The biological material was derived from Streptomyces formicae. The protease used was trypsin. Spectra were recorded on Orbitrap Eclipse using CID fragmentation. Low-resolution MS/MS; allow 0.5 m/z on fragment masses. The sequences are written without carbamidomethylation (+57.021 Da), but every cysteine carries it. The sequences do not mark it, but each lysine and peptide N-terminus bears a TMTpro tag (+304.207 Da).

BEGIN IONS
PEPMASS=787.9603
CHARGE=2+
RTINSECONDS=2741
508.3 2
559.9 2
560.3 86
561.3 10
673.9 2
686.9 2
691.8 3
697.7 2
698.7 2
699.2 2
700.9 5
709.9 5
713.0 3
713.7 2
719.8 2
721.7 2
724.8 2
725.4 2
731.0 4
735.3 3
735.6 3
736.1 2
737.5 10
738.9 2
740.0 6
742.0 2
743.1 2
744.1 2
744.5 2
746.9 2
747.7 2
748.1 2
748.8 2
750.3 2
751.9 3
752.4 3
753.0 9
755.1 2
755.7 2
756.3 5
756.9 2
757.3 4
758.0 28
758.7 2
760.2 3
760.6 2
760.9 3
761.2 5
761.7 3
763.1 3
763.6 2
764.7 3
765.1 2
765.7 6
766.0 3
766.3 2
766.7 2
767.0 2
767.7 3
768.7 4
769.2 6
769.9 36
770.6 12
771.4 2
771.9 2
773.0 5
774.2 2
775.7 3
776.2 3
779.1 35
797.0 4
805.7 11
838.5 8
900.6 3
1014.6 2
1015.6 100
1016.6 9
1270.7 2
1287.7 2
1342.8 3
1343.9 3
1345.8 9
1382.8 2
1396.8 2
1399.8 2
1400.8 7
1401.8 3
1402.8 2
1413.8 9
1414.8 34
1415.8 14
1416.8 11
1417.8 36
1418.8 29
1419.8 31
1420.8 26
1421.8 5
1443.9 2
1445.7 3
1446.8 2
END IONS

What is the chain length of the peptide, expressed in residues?
9 residues in total.

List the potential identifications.
KYDGGASIR
Confidence: 0.95

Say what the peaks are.
y6	560.3
y6+i	561.3
b1	737.5
precursor-H2O^2	779.1
y8	838.5
b2	900.6
b3	1015.6
b3+i	1016.6
b7-NH3	1270.7
b7	1287.7
b8-H2O	1382.8
b8	1400.8
b8+i	1401.8